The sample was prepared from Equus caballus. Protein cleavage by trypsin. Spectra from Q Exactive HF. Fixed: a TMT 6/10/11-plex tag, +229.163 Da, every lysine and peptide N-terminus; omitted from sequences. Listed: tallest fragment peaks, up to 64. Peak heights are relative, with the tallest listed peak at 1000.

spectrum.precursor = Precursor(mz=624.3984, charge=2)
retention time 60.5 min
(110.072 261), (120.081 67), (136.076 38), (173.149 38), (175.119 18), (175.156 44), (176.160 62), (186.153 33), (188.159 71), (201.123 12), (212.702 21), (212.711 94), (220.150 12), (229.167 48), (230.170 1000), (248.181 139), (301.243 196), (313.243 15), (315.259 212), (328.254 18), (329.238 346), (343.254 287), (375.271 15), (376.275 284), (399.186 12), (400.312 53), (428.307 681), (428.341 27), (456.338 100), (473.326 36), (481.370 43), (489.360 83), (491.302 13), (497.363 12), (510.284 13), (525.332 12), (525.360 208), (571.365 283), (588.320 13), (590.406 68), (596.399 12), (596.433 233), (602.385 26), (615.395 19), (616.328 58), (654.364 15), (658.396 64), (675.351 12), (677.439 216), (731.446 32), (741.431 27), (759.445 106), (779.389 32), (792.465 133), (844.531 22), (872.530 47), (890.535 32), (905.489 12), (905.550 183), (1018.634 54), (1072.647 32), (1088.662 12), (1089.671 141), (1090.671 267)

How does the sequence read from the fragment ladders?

The precursor m/z of 624.3984 at charge 2+ translates to a neutral mass of 1246.782 Da.

y series read C-terminus first; origin at water plus a proton (19.018):
y1 376.275: +357.257 = K(+229.16)
y2 489.360: +113.085 = L/I
y3 590.406: +101.046 = T
y4 677.439: +87.033 = S
y5 792.465: +115.026 = D
y6 905.550: +113.085 = L/I
MH+ minus the last y ion: 342.24 = L/I with the terminal +229.16

Start at 1.007 (a proton) and follow the b series from the N-terminus:
b1 343.254: +342.247 = L/I with the terminal +229.16
b2 456.338: +113.084 = L/I
b3 571.365: +115.027 = D
b4 658.396: +87.031 = S
b5 759.445: +101.049 = T
b6 872.530: +113.085 = L/I
Step from the final b ion to the whole peptide (MH+ - H2O): 357.25 = K(+229.16)

This spectrum was matched to ILDSTLK, which has a computed mass of 1246.790 Da. These steps cannot tell L from I.

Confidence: confident
Interpreted peaks: {"230.17": "intact tag", "315.26": "a1", "343.25": "b1", "376.28": "y1", "428.34": "a2", "456.34": "b2", "489.36": "y2", "571.37": "b3", "590.41": "y3", "615.40": "precursor-H2O++", "658.40": "b4", "677.44": "y4", "731.45": "a5", "741.43": "b5-H2O", "759.45": "b5", "792.47": "y5", "844.53": "a6", "872.53": "b6", "905.55": "y6"}